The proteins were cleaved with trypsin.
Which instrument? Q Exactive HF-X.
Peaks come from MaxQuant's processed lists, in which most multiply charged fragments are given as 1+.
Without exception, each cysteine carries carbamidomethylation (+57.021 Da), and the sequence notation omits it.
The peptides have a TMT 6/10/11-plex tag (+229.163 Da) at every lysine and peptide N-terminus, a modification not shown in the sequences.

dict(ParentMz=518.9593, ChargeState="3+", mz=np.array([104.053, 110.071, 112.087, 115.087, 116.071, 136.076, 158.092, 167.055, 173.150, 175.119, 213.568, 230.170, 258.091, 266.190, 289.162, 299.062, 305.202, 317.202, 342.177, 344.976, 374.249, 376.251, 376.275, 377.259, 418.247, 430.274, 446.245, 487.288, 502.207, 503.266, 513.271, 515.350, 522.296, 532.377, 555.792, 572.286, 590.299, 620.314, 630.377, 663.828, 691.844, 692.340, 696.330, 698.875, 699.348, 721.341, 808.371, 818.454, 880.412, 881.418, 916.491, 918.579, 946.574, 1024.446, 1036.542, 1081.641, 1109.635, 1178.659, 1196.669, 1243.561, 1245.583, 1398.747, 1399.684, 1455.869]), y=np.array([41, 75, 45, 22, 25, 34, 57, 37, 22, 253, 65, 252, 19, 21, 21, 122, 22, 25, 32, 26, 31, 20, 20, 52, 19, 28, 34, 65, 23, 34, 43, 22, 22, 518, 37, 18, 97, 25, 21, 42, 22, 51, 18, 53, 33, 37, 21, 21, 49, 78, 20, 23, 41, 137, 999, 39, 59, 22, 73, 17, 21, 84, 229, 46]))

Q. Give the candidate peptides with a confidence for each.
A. KSGQSYSPSR (confidence 99%)

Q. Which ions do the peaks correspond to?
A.
  112.087 Imm-R-NH3
  136.076 Imm-Y
  158.092 y1-NH3
  175.119 y1
  230.170 tag ion
  342.177 y3-NH3
  430.274 b4(2+)
  696.330 y6
  881.418 y8
  918.579 a5
  946.574 b5
  1081.641 a6
  1109.635 b6
  1178.659 b7-H2O
  1196.669 b7

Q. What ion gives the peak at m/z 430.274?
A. The peak at m/z 430.274 is the ion b4(2+), which here means the first 4 residues (KSGQ), charge 2+.

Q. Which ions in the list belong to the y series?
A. y1, y6 and y8.

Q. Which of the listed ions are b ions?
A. b4, b5, b6 and b7.